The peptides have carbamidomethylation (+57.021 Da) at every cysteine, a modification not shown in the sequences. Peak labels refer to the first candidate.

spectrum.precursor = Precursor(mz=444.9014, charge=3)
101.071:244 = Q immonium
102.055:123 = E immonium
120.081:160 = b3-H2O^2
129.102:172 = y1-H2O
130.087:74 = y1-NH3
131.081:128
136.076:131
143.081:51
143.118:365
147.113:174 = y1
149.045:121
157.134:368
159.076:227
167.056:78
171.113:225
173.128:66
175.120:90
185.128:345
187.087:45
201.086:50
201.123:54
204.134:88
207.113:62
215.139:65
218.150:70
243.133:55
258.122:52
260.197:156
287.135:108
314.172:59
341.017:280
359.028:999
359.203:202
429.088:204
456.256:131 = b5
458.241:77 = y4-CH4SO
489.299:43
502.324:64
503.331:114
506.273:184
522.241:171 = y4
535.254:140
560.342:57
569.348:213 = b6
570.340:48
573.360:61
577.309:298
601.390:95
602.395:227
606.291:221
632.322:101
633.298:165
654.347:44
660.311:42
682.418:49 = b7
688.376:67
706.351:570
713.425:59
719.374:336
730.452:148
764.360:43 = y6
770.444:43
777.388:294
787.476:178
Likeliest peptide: KAGAQLLEPMM[Oxidation]K
Reliability: tentative, 45%
Not ruled out: KAGAQLLEPM[Oxidation]MK, tentative, 40%
The fragments leave the site open.
Measured neutral mass: 1331.682 Da

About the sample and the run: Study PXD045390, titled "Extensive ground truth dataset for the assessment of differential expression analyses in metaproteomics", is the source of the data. The peptides come from proteins digested with trypsin. Instrument and fragmentation method: Orbitrap Exploris 480, HCD.